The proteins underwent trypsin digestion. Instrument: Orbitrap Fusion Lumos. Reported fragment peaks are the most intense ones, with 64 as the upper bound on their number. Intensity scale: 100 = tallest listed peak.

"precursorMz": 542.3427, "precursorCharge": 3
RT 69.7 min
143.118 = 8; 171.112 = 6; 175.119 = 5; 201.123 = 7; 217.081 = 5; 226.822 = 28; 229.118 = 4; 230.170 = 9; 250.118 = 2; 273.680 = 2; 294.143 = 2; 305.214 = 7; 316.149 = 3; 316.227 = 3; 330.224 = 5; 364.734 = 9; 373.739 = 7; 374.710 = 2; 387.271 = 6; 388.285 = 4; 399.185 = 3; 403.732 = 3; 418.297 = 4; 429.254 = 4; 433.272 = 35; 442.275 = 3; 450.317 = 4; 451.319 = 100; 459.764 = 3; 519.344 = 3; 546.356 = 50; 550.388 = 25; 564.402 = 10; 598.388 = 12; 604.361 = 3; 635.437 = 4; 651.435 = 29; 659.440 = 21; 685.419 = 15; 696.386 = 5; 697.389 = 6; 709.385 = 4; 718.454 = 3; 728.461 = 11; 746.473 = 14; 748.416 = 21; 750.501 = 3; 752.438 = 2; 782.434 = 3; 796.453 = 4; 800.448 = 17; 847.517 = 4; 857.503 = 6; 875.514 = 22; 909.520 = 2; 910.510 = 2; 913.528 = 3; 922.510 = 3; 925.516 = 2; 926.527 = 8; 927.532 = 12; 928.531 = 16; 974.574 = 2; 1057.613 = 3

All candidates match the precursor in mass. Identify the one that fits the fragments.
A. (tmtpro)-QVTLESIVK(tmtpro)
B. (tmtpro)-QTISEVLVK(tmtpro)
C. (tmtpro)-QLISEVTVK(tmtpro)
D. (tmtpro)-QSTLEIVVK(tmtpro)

C. How many b and y ions match? 6 for A, 4 for B, 10 for C and 3 for D.

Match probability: 99%
Interpreted peaks: 201.123 is internal-IS; 217.081 is internal-SE; 229.118 is internal-EV; 305.214 is cleaved tag; 316.149 is internal-SEV; 433.272 is b1; 451.319 is y1; 546.356 is b2; 550.388 is y2; 651.435 is y3; 659.440 is b3; 728.461 is b4-H2O; 746.473 is b4; 750.501 is y4; 847.517 is a5; 857.503 is b5-H2O; 875.514 is b5; 974.574 is b6; 1057.613 is b7-H2O